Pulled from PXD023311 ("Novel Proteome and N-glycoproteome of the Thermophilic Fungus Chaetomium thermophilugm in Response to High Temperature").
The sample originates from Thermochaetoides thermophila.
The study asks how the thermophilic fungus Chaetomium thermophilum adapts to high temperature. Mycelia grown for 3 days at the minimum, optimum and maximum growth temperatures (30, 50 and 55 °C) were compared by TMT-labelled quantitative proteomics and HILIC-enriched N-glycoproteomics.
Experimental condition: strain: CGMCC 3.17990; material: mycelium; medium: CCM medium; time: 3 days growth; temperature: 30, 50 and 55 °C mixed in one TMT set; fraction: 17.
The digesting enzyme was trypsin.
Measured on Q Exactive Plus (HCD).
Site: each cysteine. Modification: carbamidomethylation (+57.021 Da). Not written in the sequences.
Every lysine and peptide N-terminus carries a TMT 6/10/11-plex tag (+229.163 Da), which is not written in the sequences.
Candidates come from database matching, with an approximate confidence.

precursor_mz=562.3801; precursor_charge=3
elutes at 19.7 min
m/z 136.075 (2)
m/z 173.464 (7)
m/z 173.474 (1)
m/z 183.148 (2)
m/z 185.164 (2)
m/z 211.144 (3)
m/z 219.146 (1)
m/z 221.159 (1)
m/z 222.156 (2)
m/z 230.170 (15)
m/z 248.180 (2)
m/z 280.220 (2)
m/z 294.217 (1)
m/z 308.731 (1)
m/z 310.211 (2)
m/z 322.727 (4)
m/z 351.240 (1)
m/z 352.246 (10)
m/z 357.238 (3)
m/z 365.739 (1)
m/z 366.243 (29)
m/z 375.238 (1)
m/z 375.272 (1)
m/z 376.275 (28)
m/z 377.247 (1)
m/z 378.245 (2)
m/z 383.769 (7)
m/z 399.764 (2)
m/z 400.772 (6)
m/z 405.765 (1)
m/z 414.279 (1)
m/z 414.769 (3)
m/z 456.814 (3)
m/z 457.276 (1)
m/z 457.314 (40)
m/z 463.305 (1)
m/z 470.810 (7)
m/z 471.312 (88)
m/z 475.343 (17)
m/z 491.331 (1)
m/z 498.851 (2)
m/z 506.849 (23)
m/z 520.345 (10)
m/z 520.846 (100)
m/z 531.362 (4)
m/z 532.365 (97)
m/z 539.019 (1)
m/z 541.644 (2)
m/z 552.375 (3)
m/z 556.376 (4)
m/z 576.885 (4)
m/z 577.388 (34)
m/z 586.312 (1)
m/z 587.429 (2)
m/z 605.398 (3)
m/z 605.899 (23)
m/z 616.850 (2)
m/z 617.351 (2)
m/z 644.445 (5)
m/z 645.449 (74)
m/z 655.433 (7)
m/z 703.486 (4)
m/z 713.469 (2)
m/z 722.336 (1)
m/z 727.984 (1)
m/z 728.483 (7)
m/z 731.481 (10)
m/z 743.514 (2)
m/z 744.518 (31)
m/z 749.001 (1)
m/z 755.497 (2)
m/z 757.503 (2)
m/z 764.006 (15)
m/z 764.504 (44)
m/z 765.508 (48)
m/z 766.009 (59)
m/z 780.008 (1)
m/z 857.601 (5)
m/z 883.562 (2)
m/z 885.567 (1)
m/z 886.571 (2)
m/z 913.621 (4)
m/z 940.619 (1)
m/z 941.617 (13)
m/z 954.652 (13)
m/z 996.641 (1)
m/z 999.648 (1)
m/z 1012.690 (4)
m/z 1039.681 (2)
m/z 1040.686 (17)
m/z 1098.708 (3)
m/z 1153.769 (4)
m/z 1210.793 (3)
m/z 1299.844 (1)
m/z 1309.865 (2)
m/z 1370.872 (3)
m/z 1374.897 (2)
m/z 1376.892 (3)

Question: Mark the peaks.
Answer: y1 +K = 376.275, y2 +V = 475.343, y3 +G = 532.365, y4 +I = 645.449, y5 +V = 744.518, y6 +L = 857.601, y7 +P = 954.652, y9 +GS = 1098.708, b1 +K = 587.429, b1(2+) = 294.217, b2 +G = 644.445, b2(2+) = 322.727, b3 +S = 731.481, b3(2+) = 366.243, b4(2+) +P = 414.769, b5 +L = 941.617, b5(2+) = 471.312, b6 +V = 1040.686, b6(2+) = 520.846, b7 +I = 1153.769, b7(2+) = 577.388, b8 +G = 1210.793, b8(2+) = 605.899, b9 +V = 1309.865, b9(2+) = 655.433, b3-H2O = 713.469, b3-H2O(2+) = 357.238, b4-H2O(2+) = 405.765, a3 = 703.486, a5 = 913.621, a6 = 1012.690, p-H2O(3+) = 556.376, int. PL-CO = 183.148, int. PL = 211.144, int. PLV = 310.211, intact tag = 230.170

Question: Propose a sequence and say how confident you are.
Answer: KGSPLVIGVK, 0.99

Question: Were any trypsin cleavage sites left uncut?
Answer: 1, namely after K1.

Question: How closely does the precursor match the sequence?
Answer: Referenced to the computed m/z of 562.3813, the error is -2.1 ppm.